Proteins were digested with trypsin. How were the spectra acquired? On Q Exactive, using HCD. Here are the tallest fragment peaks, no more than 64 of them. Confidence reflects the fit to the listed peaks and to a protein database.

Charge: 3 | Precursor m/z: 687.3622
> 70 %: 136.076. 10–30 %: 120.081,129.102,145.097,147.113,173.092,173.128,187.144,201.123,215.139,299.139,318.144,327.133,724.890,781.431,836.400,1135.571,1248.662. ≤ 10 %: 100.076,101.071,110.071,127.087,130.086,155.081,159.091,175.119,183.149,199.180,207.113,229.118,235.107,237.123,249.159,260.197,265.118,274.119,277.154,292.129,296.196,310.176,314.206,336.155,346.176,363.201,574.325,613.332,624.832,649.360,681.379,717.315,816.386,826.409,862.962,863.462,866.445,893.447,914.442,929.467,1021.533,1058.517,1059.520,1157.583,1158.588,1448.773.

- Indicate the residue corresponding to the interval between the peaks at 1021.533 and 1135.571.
  A residue mass of 114.043, that of asparagine (N), matches the observed gap of 114.038.

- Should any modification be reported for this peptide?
  No modification to report.

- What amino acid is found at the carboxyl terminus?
  Lysine, i.e. K.

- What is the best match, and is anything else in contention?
  ATYYLSILNSERPELYK (confidence 99%)

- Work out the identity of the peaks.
  136.076,immonium Y
299.139,internal YY-CO
318.144,b3-H2O
724.890,y12++
147.113,y1
781.431,y13++
129.102,y1-H2O
1135.571,y9
173.128,internal LS-CO
201.123,internal LS
1248.662,y10
145.097,a2
173.092,b2
327.133,internal YY
249.159,internal YL-CO
310.176,y2
130.086,y1-NH3
237.123,internal TY-CO
863.462,y14++ M+1
624.832,y10++
862.962,y14++
314.206,internal LSI
277.154,internal YL
1448.773,y12
1021.533,y8
296.196,internal LSI-H2O
155.081,b2-H2O
681.379,y11++
649.360,y5
265.118,internal TY
336.155,b3

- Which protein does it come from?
  Coatomer subunit gamma (gammaCOP, Q8I0G5), residues 537 to 553 (shared; other genes: 1).

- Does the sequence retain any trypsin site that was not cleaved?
  Zero missed sites.